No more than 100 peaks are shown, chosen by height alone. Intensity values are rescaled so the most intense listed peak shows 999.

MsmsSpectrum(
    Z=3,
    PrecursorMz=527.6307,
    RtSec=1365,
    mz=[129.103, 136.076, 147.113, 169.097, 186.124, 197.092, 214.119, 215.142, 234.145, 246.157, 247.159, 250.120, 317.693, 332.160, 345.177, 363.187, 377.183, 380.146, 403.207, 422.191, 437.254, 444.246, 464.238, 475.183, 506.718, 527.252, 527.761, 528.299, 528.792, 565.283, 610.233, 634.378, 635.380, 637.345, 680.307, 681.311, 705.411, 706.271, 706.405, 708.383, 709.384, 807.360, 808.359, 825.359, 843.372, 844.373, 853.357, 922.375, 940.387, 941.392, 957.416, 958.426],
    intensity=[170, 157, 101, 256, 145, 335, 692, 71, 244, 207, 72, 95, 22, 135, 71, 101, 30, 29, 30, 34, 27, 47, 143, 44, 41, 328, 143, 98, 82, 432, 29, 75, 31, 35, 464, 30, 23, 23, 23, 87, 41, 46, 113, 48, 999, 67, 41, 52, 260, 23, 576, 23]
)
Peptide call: RQPSPAAPAAPHRPK
Conf.: high
Mods: none | Chemical formula: C69H113N25O18 | Theoretical neutral mass: 1579.8695 Da | Bond coverage: 5 of 14 | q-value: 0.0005 | Source protein: Zinc finger protein 48 (Znf48, Q3US17) | Precursor neutral mass: 1579.870 Da
Fragment assignments: 129.103: y1-H2O; 147.113: y1; 317.693: y5++; 437.254: y8++; 634.378: y5; 635.380: y5 isotope; 637.345: b6; 705.411: y6; 708.383: b7; 709.384: b7 isotope

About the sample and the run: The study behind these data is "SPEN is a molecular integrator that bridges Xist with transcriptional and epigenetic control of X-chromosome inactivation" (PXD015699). The sample analysed here came from Mus musculus. Conditions of this sample: material: nuclear extract; extract: GFP-trap immunoprecipitate. Proteins were cut into peptides with trypsin. Instrument: Q Exactive HF-X; fragmentation: HCD.